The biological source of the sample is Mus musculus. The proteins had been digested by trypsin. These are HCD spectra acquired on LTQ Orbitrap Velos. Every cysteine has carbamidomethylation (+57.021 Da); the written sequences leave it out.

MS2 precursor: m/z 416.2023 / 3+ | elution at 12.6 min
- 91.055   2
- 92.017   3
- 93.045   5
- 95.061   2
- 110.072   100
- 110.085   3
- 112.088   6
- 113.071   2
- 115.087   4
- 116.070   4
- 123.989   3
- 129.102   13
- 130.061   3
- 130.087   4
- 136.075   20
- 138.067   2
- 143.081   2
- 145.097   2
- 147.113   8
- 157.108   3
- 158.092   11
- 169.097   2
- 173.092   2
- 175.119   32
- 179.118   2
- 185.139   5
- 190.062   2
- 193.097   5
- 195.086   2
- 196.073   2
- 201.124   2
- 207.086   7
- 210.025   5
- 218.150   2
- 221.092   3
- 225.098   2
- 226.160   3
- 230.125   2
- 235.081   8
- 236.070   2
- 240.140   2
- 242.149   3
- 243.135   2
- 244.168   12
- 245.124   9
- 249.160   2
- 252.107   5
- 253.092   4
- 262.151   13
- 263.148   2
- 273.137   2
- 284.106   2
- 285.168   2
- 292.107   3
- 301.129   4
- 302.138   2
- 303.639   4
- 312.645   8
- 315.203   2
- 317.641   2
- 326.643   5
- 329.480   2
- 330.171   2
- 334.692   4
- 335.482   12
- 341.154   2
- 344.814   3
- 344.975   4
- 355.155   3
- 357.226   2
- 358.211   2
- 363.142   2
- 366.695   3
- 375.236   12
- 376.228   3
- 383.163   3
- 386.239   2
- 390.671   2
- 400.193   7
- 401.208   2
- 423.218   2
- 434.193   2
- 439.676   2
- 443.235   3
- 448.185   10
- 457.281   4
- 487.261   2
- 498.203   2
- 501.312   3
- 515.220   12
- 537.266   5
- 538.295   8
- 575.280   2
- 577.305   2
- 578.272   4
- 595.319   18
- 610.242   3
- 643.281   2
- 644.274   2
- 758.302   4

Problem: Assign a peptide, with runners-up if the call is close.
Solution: RQDDHGYISR [99%]

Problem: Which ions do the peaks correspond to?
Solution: y(1) +R 175.119 | y(2) +S 262.151 | y(3) +I 375.236 | y(4) +Y 538.295 | y(5) +G 595.319 | y(6)++ +H 366.695 | b(2) +RQ 285.168 | b(3) +D 400.193 | b(4) +D 515.220 | b(5)++ +H 326.643 | b(6)++ +G 355.155 | y(1)-H2O 157.108 | y(1)-NH3 158.092 | y(2)-NH3 245.124 | y(3)-H2O 357.226 | y(3)-NH3 358.211 | y(3)-H2O++ 179.118 | y(5)-H2O 577.305 | b(3)-NH3 383.163 | b(5)-H2O++ 317.641 | internal GY-CO 193.097 | internal HG 195.086 | internal IS 201.124 | internal GY 221.092 | internal DH-CO 225.098 | internal DH 253.092 | immonium H 110.072 | immonium R-NH3 112.088 | immonium Y 136.075

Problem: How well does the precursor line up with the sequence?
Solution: Calculated m/z 416.2023 implies an error of 0.0 ppm.

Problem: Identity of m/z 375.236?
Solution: m/z 375.236 = y(3); the last 3 residues (ISR), charge 1+.

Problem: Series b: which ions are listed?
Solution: b2, b3, b4, b5 and b6.